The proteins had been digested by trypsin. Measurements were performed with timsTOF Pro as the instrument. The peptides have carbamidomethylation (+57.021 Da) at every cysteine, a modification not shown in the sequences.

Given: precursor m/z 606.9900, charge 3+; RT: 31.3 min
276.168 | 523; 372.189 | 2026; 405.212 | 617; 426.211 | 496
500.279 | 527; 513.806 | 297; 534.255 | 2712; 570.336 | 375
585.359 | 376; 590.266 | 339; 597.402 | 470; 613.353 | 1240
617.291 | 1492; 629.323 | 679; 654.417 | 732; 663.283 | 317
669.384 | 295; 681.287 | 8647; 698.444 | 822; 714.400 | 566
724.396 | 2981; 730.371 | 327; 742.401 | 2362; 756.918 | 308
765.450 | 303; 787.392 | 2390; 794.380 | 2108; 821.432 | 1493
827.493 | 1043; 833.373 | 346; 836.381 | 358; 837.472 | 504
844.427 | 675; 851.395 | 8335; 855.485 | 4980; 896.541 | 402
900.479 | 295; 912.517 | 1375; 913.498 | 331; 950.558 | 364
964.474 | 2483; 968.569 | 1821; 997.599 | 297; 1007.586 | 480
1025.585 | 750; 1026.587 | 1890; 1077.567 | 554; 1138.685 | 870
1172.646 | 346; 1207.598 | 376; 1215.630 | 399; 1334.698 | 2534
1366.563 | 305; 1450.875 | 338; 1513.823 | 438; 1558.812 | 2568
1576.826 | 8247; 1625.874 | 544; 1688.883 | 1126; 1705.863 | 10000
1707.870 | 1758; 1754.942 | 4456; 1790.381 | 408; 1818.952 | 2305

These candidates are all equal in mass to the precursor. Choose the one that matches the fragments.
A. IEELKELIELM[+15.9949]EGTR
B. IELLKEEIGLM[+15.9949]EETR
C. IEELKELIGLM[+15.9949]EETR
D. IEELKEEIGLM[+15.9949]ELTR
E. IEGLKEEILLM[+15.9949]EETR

The answer is C. Matches among the b and y ions: 12 for A, 14 for B, 18 for C, 8 for D and 10 for E.

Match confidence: high, 99%
Interpreted peaks: {"276.168": "y2+", "405.212": "y3+", "534.255": "y4+", "585.359": "a5+", "613.353": "b5+", "617.291": "y5-CH4SO+", "663.283": "y5-H2O+", "681.287": "y5+", "714.400": "a6+", "724.396": "y12++", "730.371": "y6-CH4SO+", "742.401": "b6+", "787.392": "y7-CH4SO+", "794.380": "y6+", "827.493": "a7+", "833.373": "y7-H2O+", "837.472": "b7-H2O+", "844.427": "y14-H2O++", "851.395": "y7+", "855.485": "b7+", "900.479": "y8-CH4SO+", "950.558": "b8-H2O+", "964.474": "y8+", "968.569": "b8+", "997.599": "a9+", "1007.586": "b9-H2O+", "1025.585": "b9+", "1077.567": "y9+", "1138.685": "b10+", "1334.698": "y11+", "1558.812": "y13-H2O+", "1576.826": "y13+", "1705.863": "y14+", "1818.952": "precursor+"}